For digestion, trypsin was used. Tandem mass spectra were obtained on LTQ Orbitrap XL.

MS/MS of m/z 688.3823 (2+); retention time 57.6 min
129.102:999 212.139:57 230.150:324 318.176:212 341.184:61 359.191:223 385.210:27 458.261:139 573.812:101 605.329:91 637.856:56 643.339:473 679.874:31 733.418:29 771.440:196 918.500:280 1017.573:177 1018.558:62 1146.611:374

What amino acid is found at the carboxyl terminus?
K = lysine.

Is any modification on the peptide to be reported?
No, none.

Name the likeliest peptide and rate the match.
TKEVFKPLDGNK
P(correct): 0.99
Runners-up: -

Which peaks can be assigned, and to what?
129.102 [y1-H2O]; 643.339 [y6]; 1146.611 [y10]; 230.150 [b2]; 918.500 [y8]; 359.191 [b3]; 318.176 [y3]; 771.440 [y7]; 1017.573 [y9]; 458.261 [b4]; 573.812 [y10^2]; 605.329 [b5]; 341.184 [b3-H2O]; 212.139 [b2-H2O]; 637.856 [y11^2]; 679.874 [precursor-NH3^2]; 733.418 [b6]

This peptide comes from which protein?
Cysteine--tRNA ligase (cysS, Q88IU4), residues 11 to 22.

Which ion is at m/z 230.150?
m/z 230.150 = b2; the first 2 residues (TK), charge 1+.

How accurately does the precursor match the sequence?
The calculated value is m/z 688.3826, and the resulting error is -0.5 ppm.